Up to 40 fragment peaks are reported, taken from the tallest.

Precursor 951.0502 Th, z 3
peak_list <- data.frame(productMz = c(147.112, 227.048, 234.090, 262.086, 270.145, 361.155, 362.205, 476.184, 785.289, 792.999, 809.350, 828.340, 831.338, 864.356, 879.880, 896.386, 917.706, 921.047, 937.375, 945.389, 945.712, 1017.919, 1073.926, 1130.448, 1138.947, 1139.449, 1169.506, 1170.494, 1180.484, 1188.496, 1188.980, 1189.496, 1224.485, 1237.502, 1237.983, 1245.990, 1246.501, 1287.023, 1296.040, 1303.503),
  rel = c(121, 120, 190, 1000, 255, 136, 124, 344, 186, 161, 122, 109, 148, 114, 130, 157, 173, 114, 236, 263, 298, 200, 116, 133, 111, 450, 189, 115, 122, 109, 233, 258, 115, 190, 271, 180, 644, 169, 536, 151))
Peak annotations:
- y1, 147.112
- y3, 362.205
- y7, 809.350
- y8, 896.386
- y10, 1169.506
- y16²⁺, 937.375
- y19²⁺, 1138.947
- y20²⁺, 1188.496
- y21²⁺, 1245.990
- b2, 262.086
- b3, 361.155
- b4, 476.184
- y19-NH3²⁺, 1130.448
- y21-NH3²⁺, 1237.502
- y22-NH3²⁺, 1287.023
- a2, 234.090
- precursor-NH3³⁺, 945.389
Possible peptides:
1) TC(+57.02)VDVNEC(+57.02)DLNPNIC(+57.02)LSGTC(+57.02)ENTK plus a calcium ion in place of two protons (+37.947 Da), site not determined [0.40]
Precursor neutral mass: 2850.129 Da

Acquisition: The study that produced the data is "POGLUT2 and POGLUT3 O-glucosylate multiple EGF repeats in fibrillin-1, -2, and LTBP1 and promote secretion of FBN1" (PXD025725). Origin (species): Homo sapiens. The sample was digested using trypsin. Acquisition: HCD on Q Exactive.